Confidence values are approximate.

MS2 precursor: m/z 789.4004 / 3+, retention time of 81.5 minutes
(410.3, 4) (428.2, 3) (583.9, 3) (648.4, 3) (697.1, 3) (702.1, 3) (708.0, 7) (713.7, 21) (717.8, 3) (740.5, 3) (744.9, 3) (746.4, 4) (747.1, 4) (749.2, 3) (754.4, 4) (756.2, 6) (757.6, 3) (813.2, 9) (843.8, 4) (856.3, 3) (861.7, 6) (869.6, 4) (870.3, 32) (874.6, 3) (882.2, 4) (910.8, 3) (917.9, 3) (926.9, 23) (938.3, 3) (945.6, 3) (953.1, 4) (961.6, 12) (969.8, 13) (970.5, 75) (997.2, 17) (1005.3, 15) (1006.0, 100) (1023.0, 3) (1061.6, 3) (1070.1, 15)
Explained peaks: [(583.9, "y10(2+)"), (648.4, "y11(2+) +E"), (756.2, "y13(2+) +SQ"), (813.2, "y14(2+) +N"), (870.3, "y15(2+) +N"), (926.9, "y16(2+) +I"), (969.8, "y17(2+) +S"), (1006.0, "y18(2+) +A"), (713.7, "y19(3+) +K"), (428.2, "b4"), (410.3, "b4-18")]
Peptide: (ac)-SVKASINNSQEAVSRIAFRC(cam)S
Estimated confidence: 0.90
Modifications: acetylation on the N-terminus and carbamidomethylation on C20
Share of listed intensity explained: 50%
Cleavages seen: 9 of 20
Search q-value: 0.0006
Protein's organism: Schizosaccharomyces pombe
Observed mass: 2365.179 Da
Order not fixed by the main ion series: S1-V2, S9-Q10, A12-S21

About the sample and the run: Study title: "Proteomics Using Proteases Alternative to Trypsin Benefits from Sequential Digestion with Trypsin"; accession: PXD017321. The sample was prepared from Schizosaccharomyces pombe OY26. Sample details: strain: oy26; material: whole cell lysate; extract: in-gel digest with AspN. The sample was digested using Asp-N. Instrument: LTQ Orbitrap Elite, CID. Expect fragment mass errors of up to 0.5 m/z.